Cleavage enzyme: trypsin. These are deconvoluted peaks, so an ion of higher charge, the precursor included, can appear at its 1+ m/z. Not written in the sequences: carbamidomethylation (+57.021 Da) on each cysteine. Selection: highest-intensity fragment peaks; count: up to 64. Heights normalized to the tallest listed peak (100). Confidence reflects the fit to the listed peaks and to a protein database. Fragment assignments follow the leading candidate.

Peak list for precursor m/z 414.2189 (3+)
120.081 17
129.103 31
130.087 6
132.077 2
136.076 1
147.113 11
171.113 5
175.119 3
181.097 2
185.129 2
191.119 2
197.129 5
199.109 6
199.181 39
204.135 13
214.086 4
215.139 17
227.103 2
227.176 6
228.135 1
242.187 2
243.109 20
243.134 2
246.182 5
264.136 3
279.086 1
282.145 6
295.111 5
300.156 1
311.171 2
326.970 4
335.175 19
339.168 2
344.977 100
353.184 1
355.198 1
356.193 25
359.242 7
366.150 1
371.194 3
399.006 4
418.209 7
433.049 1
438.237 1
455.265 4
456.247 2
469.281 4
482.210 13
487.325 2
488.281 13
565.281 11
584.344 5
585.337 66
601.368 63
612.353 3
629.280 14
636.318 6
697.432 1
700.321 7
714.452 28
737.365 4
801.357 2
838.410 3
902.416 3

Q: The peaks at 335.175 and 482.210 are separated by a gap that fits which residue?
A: Gap 147.035: methionine (M) with oxidation, residue mass 147.035.

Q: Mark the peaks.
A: {"120.081": "immonium F", "129.103": "y1-H2O", "130.087": "y1-NH3", "147.113": "y1", "204.135": "y2", "242.187": "b2", "335.175": "y3", "482.210": "y4", "565.281": "y5-CH4SO", "629.280": "y5", "636.318": "y6-CH4SO", "700.321": "y6", "737.365": "y7-CH4SO", "801.357": "y7", "838.410": "y8-CH4SO", "902.416": "y8"}

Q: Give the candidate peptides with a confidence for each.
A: LKPTTAFM[Oxidation]MGK (98%)

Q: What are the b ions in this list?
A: b2.